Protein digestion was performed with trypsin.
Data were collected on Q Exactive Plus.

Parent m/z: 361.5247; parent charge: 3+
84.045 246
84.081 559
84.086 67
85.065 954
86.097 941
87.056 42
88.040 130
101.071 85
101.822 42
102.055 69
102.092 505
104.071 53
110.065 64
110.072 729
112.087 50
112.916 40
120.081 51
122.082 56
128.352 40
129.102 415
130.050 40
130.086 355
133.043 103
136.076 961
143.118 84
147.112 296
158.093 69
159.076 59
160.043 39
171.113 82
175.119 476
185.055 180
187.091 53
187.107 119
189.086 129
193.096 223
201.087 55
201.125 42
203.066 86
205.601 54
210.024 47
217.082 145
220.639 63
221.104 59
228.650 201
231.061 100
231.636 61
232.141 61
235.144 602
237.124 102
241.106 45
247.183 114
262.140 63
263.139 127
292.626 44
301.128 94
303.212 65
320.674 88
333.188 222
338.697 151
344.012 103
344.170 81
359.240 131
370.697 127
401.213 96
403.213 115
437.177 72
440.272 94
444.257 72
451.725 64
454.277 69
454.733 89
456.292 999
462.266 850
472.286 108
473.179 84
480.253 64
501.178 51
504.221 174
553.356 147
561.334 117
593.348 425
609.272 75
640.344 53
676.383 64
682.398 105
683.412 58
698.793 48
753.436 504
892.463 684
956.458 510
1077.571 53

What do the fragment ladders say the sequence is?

Precursor at m/z 361.5247 and 3+, hence neutral mass 1081.552 Da.

y series, read from the C-terminus, beginning at water plus a proton (19.018):
y1 175.119: +156.101 = R
y2 303.212: +128.093 = K
y3 440.272: +137.060 = H
y4 553.356: +113.084 = L/I
y5 682.398: +129.042 = E
y6 753.436: +71.038 = A
Difference between MH+ and the last y ion: 329.12 = an unresolved gap

That gives (329.12 Da)AELHKR; these steps do not settle the rest. Read L as L or I.

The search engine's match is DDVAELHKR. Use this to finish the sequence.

DDV weighs 329.122, for the gap of 329.12.
The peptide's calculated mass is 1081.552 Da.

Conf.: very strong
Annotated peaks: {"y1": 175.12, "y2": 303.21, "y3": 440.27, "y3++": 220.64, "y4": 553.36, "y5": 682.40, "y6": 753.44, "b2": 231.06, "y1-NH3": 158.09, "y5-NH3++": 333.19, "a1": 88.04, "a2": 203.07, "immonium E-H2O": 84.05, "immonium K-NH3": 84.08, "immonium L/I": 86.10, "immonium E": 102.06, "immonium H": 110.07, "immonium R-NH3": 112.09}